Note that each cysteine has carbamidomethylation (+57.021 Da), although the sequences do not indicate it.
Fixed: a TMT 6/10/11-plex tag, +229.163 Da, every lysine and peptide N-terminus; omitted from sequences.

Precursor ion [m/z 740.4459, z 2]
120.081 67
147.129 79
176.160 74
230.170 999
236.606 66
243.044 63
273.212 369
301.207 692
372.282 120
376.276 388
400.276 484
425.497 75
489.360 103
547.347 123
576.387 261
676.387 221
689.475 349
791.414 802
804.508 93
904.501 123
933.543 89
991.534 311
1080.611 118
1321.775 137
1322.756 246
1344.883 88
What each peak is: 376.28 y1 +K, 489.36 y2 +L, 576.39 y3 +S, 689.48 y4 +L, 804.51 y5 +D, 933.54 y6 +E, 1080.61 y7 +F, 301.21 b1 +A, 400.28 b2 +V, 547.35 b3 +F, 676.39 b4 +E, 791.41 b5 +D, 904.50 b6 +L, 991.53 b7 +S, 273.21 a1, 372.28 a2, 120.08 Imm-F, 230.17 whole tag
Hits:
1) AVFEDLSLK [99%]
Modifications: only the fixed ones
Chemical formula: C63[13C]8H116N12[15N]2O19
Mass error: +1.5 ppm
Bonds covered: 8 of 8
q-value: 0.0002
Protein match: Trifunctional enzyme subunit alpha, mitochondrial (HADHA, P40939)
Species: Homo sapiens
Observed mass: 1478.877 Da
Residues the ladder does not order: none

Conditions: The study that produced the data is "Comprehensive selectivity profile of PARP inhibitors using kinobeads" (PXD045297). This sample is of Homo sapiens origin. Experimental condition: material: lysate mix of HEK293, K-562, HepG2 cells and placenta; method: kinobeads pull-down, TMT labelled. Digested with trypsin.